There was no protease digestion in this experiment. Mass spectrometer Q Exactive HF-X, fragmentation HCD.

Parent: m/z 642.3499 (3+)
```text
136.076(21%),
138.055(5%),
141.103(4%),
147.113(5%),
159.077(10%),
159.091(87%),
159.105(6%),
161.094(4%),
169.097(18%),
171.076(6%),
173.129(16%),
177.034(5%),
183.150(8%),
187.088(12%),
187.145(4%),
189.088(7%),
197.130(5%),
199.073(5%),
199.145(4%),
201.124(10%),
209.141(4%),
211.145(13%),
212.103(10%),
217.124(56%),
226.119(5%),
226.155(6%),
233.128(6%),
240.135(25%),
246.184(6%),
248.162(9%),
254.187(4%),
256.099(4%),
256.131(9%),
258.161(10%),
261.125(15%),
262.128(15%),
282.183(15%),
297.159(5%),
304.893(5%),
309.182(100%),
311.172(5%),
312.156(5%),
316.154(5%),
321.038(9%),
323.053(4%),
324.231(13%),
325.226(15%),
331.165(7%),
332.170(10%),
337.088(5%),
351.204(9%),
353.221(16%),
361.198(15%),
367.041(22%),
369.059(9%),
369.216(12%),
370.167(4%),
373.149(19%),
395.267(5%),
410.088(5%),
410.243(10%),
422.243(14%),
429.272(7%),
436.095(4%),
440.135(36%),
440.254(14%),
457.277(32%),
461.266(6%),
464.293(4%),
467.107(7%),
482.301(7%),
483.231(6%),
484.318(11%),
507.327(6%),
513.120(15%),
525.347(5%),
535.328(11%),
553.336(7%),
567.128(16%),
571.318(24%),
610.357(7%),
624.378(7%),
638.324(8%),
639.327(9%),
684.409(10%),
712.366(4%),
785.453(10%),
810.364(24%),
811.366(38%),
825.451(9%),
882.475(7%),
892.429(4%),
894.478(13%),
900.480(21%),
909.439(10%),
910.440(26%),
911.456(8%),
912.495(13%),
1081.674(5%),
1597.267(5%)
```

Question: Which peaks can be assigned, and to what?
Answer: 147.11 y1 +K; 246.18 y2 +V; 457.28 y4 +PN; 571.32 y5 +N; 684.41 y6 +I; 785.45 y7 +T; 900.48 y8 +D; 189.09 b2 +ST; 712.37 b7; 825.45 b8 +I; 912.50 b9 +S; 440.25 y4-NH3; 882.48 y8-H2O; 171.08 b2-H2O; 256.13 b5-NH3++; 894.48 b9-H2O; 161.09 a2

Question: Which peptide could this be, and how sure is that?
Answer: STNPKPSISIDTINPNVK
Match confidence: confident, 99%
Runners-up: none in contention

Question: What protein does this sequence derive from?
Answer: alanine transaminase (HERILL_LOCUS13065, A0A7R8V0I8), residues 2 to 19.

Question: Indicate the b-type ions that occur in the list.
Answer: b2, b7, b8 and b9.

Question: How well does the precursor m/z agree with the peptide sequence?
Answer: Error +0.7 ppm vs. calculated m/z 642.3495.

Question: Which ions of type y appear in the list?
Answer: y1, y2, y4, y5, y6, y7 and y8.